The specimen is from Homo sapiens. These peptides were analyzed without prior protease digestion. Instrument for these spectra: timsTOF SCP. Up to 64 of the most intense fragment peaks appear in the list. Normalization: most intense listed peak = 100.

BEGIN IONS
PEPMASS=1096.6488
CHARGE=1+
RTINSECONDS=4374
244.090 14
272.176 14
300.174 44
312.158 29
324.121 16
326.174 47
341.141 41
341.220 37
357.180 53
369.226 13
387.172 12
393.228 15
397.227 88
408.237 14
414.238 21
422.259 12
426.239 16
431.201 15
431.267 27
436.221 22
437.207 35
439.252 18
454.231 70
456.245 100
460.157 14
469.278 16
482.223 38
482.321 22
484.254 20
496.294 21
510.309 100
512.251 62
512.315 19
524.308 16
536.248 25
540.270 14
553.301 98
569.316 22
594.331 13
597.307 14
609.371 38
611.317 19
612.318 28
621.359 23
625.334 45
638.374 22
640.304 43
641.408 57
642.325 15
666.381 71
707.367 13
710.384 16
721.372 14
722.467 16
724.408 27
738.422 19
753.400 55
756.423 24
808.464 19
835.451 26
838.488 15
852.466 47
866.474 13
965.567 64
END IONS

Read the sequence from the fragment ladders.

The precursor is at m/z 1096.6488, its charge is 1+, and its neutral mass is 1095.642 Da.

For the y series, read from the C-terminus and start from water plus a proton (19.018):
y? 431.267: +412.249 = unidentified residues
y? 641.408: +210.141 = maybe L/I + P; order not shown
y? 756.423: +115.015 = D
End of the y ladder to MH+: 340.23 = unidentified residues

b series, reading in from the N-terminus, initial value a proton (1.007):
b? 341.220: +340.213 = unidentified residues
b? 456.245: +115.025 = D
b? 553.301: +97.056 = P
b? 666.381: +113.080 = L/I
b? 852.466: +186.085 = W
b? 965.567: +113.101 = L/I
Going from the last b ion to the whole peptide (MH+ minus water): 113.07 = L/I

Sequence with mass gaps: [gap 340.213]DPLWLL. Read L as L or I.

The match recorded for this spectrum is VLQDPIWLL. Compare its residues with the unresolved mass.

- VLQ: calculated 340.211, observed 340.213
Calculated mass 1095.633 Da; observed 1095.642 Da.

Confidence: confident
Peak identities: 510.309 is PIWL internal, 456.245 is b4, 553.301 is b5, 397.227 is PIW internal, 666.381 is b6, 454.231 is LQDP internal, 965.567 is b8, 512.251 is DPIW internal, 641.408 is y5, 357.180 is LQD internal, 852.466 is b7, 326.174 is DPI internal, 341.220 is b3, 431.267 is y3, 835.451 is b7-NH3, 756.423 is y6, 738.422 is y6-H2O, 866.474 is y7-H2O